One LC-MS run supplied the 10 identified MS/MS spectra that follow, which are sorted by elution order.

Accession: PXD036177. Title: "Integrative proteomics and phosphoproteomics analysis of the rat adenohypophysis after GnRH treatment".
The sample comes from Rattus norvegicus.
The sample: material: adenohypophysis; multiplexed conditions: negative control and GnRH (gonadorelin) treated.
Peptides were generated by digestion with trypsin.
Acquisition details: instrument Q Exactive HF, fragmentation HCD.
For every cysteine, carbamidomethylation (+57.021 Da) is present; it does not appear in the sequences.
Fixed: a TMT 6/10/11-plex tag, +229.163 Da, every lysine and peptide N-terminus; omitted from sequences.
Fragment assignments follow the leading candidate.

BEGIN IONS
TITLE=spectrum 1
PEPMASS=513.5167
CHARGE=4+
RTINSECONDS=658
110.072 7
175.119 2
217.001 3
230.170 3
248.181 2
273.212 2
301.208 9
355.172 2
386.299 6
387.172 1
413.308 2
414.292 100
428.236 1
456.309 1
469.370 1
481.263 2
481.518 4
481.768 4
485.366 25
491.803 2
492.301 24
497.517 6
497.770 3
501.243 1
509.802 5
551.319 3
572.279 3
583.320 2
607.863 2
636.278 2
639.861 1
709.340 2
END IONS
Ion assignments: imm. H = 110.072 | y1 = 175.119 | whole tag = 230.170 | y6-CH4SO(2+) = 355.172 | y6(2+) = 387.172 | p-CH4SO(4+) = 497.517 | p-CH4SO(4+) iso1 = 497.770 | y4-CH4SO = 501.243 | b5(2+) = 509.802 | y5-CH4SO = 572.279 | b6(2+) = 583.320 | y5 = 636.278 | b7(2+) = 639.861 | y6-CH4SO = 709.340
Proposed peptide: KTTNDM[+15.9949]IHAENM[+15.9949]R
Confidence in the match: 0.90
Competing matches: nothing close
PTMs: oxidation on M6 and oxidation on M12
Precursor error: +1.7 ppm
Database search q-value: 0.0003
Protein's organism: Rattus norvegicus

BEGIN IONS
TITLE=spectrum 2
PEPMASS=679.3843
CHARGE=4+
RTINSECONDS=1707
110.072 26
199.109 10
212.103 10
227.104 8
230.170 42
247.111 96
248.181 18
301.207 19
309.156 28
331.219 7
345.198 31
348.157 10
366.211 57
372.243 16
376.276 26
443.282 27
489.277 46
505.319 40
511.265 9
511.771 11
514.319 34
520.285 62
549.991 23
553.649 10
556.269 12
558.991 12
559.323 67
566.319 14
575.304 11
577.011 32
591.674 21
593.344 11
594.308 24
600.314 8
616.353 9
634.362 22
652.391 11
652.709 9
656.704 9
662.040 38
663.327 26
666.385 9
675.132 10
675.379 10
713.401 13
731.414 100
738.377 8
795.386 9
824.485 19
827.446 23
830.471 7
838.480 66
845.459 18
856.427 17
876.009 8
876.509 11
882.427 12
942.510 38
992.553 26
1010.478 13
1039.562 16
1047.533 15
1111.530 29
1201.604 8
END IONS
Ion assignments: imm. H = 110.072 | int PE-CO = 199.109 | int PN = 212.103 | int PE = 227.104 | whole tag = 230.170 | int PPN = 309.156 | b1 = 345.198 | y4(2+) = 366.211 | y1 = 376.276 | b10(3+) = 489.277 | y2 = 505.319 | b8(2+) = 511.265 | y7-NH3(2+) = 511.771 | y7(2+) = 520.285 | b12(3+) = 559.323 | b13(3+) = 591.674 | b4 = 600.314 | y3-H2O = 616.353 | y3 = 634.362 | b15(3+) = 662.040 | p-NH3(4+) = 675.132 | p-NH3(4+) iso1 = 675.379 | b5 = 713.401 | y4 = 731.414 | b6 = 827.446 | b12(2+) = 838.480 | y5 = 845.459 | y12(2+) = 876.009 | y12(2+) iso1 = 876.509 | y6 = 942.510 | b15(2+) = 992.553 | y7 = 1039.562
Proposed peptide: DPGTLNHGSKPLPPNPEEK
Confidence in the match: 0.99
Competing matches: nothing close
PTMs: only the fixed ones
Precursor error: +2.7 ppm
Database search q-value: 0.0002

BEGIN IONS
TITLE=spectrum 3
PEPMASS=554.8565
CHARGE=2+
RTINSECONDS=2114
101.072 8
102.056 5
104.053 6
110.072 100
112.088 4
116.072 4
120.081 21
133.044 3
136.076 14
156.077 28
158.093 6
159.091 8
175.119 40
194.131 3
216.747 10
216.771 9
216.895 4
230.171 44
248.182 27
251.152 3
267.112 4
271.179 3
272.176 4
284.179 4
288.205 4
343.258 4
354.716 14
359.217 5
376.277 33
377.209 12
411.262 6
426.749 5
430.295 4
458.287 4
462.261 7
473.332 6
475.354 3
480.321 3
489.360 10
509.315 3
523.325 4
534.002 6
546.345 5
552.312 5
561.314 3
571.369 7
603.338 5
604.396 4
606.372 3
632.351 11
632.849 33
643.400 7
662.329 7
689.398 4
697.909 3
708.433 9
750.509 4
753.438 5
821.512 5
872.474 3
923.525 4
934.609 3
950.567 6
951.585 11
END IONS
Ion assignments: imm. E = 102.056 | imm. H = 110.072 | imm. R-NH3 = 112.088 | y1-NH3 = 158.093 | y1 = 175.119 | whole tag = 230.171 | y2-NH3 = 271.179 | y2 = 288.205 | b4(2+) = 354.716 | b1 = 359.217 | b5(2+) = 411.262 | a2 = 430.295 | b2 = 458.287 | p-NH3(2+) = 546.345 | b3 = 571.369 | b4 = 708.433 | y6 = 750.509 | b5 = 821.512 | b6 = 934.609
Proposed peptide: EVLHLLR
Confidence in the match: 0.95
Competing matches: nothing close
PTMs: only the fixed ones
Precursor error: +1.6 ppm
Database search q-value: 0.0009

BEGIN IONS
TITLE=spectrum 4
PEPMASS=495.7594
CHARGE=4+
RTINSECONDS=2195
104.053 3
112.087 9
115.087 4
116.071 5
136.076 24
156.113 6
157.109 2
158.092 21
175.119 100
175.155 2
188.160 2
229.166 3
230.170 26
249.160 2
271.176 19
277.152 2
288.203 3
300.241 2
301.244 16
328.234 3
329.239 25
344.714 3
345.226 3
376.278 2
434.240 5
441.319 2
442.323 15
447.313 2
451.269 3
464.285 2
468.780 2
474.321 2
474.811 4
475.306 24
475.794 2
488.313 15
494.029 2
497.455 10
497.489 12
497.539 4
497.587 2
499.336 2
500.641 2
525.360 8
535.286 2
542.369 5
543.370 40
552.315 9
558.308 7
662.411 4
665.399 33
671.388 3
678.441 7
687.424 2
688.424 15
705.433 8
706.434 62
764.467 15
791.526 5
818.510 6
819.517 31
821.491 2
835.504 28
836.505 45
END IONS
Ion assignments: imm. M = 104.053 | imm. Y = 136.076 | whole tag = 230.170 | y1 = 376.278 | y2 = 447.313 | b4 = 558.308 | b5 = 671.388
Proposed peptide: AAADLMAYCEAHAK
Confidence in the match: 0.90
Competing matches: nothing close
PTMs: only the fixed ones
Precursor error: +3.8 ppm
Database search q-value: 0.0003

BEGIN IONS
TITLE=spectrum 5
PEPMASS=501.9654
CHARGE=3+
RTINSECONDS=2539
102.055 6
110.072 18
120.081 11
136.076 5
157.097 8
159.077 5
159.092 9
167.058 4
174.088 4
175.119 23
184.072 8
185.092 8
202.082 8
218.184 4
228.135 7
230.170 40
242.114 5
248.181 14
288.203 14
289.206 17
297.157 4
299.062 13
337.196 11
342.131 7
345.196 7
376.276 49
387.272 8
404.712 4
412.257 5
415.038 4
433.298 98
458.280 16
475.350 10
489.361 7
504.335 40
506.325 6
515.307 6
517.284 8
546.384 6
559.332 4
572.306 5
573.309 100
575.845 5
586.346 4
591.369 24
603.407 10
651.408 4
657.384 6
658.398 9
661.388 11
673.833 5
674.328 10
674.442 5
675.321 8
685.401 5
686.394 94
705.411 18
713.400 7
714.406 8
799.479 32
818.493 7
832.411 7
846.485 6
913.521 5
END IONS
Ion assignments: int SA = 159.077 | int NS-CO = 174.088 | int NS-H2O = 184.072 | int NS = 202.082 | int LN = 228.135 | whole tag = 230.170 | b1 = 345.196 | y1 = 376.276 | y2 = 433.298 | b2 = 458.280 | y3 = 504.335 | b3 = 573.309 | y4 = 591.369 | a4 = 658.398 | b4 = 686.394 | y5 = 705.411 | b5 = 799.479 | y6 = 818.493 | b6 = 913.521
Proposed peptide: DIDILNSAGK
Confidence in the match: 0.99
Competing matches: nothing close
PTMs: only the fixed ones
Precursor error: +2.2 ppm
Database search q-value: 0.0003
Protein's organism: Rattus norvegicus

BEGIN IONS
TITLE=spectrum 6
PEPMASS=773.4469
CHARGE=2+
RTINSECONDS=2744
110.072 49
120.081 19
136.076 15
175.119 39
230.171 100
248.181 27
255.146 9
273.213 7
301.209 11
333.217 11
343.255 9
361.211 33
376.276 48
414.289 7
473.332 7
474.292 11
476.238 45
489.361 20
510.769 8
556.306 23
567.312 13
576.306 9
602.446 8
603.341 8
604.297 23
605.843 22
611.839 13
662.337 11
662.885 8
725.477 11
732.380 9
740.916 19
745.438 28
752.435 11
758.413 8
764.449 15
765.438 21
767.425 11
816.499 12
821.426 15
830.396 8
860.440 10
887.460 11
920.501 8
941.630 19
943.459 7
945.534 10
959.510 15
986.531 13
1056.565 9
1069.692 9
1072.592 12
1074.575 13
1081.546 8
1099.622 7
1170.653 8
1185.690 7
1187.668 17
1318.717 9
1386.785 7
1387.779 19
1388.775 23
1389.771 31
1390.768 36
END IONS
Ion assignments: imm. Y = 136.076 | y1 = 175.119 | whole tag = 230.171 | y2-NH3 = 255.146 | a1 = 273.213 | b1 = 301.209 | b2 = 414.289 | y6 = 725.477 | p-H2O(2+) = 764.449 | b5 = 821.426 | b6 = 920.501
Proposed peptide: ALYEDVILQPR
Confidence in the match: 0.90
Competing matches: nothing close
PTMs: only the fixed ones
Precursor error: +1.8 ppm
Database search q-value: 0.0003
Protein's organism: Rattus norvegicus
Probably co-isolated: MIEEAGVIISTR (2+), giving b3 = 603.341 | b4 = 732.380 | y8 = 816.499 | b6 = 860.440 | y9 = 945.534 | b7 = 959.510 | b8 = 1072.592 | y11 = 1187.668

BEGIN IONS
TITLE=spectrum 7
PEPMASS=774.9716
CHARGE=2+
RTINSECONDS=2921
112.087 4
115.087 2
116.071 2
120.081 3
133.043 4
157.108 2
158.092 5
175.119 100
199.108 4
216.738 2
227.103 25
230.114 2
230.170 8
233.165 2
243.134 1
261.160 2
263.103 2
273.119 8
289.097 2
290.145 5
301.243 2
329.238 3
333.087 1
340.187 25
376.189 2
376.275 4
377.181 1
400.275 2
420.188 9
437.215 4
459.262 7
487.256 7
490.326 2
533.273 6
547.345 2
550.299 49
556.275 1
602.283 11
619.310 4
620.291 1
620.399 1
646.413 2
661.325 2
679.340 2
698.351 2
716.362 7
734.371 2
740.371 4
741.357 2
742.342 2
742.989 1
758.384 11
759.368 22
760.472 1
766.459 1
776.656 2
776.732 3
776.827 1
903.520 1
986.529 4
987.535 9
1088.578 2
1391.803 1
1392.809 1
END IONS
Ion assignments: imm. F = 120.081 | whole tag = 230.170 | a1 = 301.243 | b1 = 329.238 | y1 = 376.275 | b2 = 400.275 | y2 = 490.326 | b3 = 547.345 | b4 = 646.413 | p-NH3(2+) = 766.459 | y5 = 903.520
Proposed peptide: VAFVNWINK
Confidence in the match: 0.90
Competing matches: nothing close
PTMs: only the fixed ones
Precursor error: +3.7 ppm
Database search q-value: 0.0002
Protein's organism: Rattus norvegicus

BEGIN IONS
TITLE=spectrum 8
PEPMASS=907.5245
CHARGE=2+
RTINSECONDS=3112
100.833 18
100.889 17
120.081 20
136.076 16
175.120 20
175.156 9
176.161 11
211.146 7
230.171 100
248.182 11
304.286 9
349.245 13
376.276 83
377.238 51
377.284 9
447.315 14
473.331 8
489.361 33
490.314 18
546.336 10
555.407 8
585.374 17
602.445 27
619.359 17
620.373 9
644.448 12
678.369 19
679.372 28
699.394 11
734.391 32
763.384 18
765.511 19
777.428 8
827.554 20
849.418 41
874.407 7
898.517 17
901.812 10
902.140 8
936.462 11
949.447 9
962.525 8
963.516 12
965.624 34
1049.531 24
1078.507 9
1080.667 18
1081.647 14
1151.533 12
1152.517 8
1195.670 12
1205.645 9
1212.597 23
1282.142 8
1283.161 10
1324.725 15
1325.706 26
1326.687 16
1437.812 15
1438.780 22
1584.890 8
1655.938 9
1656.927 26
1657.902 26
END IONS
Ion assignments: imm. F = 120.081 | imm. Y = 136.076 | whole tag = 230.171 | a1 = 349.245 | y1 = 376.276 | b1 = 377.238 | y2 = 489.361 | b2 = 490.314 | y3 = 602.445 | b3 = 619.359 | b4 = 734.391 | y4 = 765.511 | b5 = 849.418 | p-H2O(2+) = 898.517 | b6 = 936.462 | y6 = 965.624 | b7 = 1049.531 | y7 = 1080.667 | y8 = 1195.670 | b8 = 1212.597 | y9 = 1324.725 | b9 = 1325.706 | y10 = 1437.812 | b10 = 1438.780
Proposed peptide: FLEDDSLYLLK
Confidence in the match: 0.99
Competing matches: nothing close
PTMs: only the fixed ones
Precursor error: +3.6 ppm
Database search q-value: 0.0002

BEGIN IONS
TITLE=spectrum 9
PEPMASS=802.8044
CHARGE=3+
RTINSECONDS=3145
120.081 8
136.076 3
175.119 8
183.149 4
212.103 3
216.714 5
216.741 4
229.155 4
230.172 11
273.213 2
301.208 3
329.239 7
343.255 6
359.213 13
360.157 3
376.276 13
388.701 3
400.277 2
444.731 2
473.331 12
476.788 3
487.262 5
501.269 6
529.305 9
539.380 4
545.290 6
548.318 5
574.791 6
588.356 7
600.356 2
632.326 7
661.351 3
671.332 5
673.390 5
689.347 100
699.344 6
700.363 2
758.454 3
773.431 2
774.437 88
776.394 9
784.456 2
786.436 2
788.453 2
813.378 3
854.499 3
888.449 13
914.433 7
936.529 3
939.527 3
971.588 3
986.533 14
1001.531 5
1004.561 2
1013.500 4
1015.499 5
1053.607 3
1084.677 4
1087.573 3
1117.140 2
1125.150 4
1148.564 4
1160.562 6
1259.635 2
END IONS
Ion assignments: y1 = 175.119 | whole tag = 230.172 | a1 = 273.213 | b1 = 301.208 | b2 = 400.277 | y10(2+) = 548.318 | b4 = 600.356 | y16(2+) = 854.499 | y8-NH3 = 936.529 | y20(2+) = 1053.607
Proposed peptide: AVEAVLTGLVEAAPRPEVLSR
Confidence in the match: 0.90
Competing matches: nothing close
PTMs: only the fixed ones
Precursor error: +2.9 ppm
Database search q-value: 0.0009
Protein's organism: Rattus norvegicus

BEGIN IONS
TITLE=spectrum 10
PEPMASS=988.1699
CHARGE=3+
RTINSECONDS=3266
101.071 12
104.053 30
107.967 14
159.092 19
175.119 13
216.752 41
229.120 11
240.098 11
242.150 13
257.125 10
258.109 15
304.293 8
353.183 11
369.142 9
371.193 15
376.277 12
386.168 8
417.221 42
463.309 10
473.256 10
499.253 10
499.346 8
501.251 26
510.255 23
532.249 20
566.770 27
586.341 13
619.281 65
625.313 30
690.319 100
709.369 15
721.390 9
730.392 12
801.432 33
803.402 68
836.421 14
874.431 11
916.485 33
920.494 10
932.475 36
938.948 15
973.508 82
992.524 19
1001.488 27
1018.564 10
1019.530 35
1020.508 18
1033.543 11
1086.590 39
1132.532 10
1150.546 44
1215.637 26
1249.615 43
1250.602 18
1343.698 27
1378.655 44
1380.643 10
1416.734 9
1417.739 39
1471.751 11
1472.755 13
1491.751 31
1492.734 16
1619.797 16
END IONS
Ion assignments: imm. Q = 101.071 | imm. M = 104.053 | y1 = 175.119 | int DL = 229.120 | int QE-H2O = 240.098 | int LQ = 242.150 | int QQ = 257.125 | int QE = 258.109 | int ELQ-H2O = 353.183 | int ELQ = 371.193 | int QQE = 386.168 | y3 = 417.221 | b2 = 473.256 | int ELQQ = 499.253 | y4 = 532.249 | b3 = 586.341 | y5 = 619.281 | y6 = 690.319 | b5 = 730.392 | b6 = 801.432 | y7 = 803.402 | y8 = 916.485 | b7 = 932.475 | y9 = 973.508 | b8-H2O = 1001.488 | y10 = 1086.590 | b9-H2O = 1132.532 | b9 = 1150.546 | y11 = 1215.637 | b10 = 1249.615 | y12 = 1343.698 | b11 = 1378.655 | y13 = 1471.751 | y13 iso1 = 1472.755 | b12 = 1491.751 | b13 = 1619.797
Proposed peptide: QDLSGAMSMVELQQELGLLASDNQR
Confidence in the match: 0.99
Competing matches: nothing close
PTMs: only the fixed ones
Precursor error: +4.7 ppm
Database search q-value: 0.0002
Protein's organism: Rattus norvegicus